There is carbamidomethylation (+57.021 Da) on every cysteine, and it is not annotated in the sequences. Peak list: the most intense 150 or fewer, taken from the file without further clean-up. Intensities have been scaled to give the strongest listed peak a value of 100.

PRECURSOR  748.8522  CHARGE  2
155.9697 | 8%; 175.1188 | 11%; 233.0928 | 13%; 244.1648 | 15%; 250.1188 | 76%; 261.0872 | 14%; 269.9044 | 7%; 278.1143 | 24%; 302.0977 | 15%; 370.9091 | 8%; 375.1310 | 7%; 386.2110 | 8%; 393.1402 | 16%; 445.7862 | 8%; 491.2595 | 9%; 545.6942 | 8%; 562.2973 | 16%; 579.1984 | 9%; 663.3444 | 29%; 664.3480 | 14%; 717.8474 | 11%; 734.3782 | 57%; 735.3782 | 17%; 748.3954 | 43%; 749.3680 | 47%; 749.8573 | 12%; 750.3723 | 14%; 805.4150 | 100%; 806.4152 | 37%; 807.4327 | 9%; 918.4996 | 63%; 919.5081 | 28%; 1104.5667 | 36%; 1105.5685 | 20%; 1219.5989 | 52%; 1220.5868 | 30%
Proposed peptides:
#1 NYDGEIAATASTQR (prob. 99%)
Calculated mass: 1495.6903 Da
Precursor mass error: -0.3 ppm
Matched intensity: 74%
Protein match: Fructose-1,6-bisphosphate aldolase/phosphatase (fbp, O67659)
Species: Aquifex aeolicus
Residues the ladder does not order: N1-Y2, G4-E5, S11-Q13
Ions assigned:
175.12 → y1
250.12 → a2
261.09 → b2-NH3
278.11 → b2
302.10 → internal DGE
375.13 → b3-H2O
386.21 → y3-H2O
393.14 → b3
491.26 → y4
562.30 → y5
579.20 → b5
663.34 → y6
664.35 → y6 isotope
734.38 → y7
735.38 → y7 isotope
805.42 → y8
806.42 → y8 isotope
918.50 → y9
919.51 → y9 isotope
1104.57 → y11
1105.57 → y11 isotope
1219.60 → y12

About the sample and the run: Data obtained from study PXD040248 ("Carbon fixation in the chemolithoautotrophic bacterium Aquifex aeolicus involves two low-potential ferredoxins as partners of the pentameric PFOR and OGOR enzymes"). Organism: Aquifex aeolicus. Sample conditions: strain: VF5; material: cells; medium: SME mineral medium with thiosulfate under H2/CO2; time: late exponential phase; extract: total protein extract (5% SDS), S-Trap digestion. Digestion enzyme: trypsin. Acquisition: HCD on Q Exactive.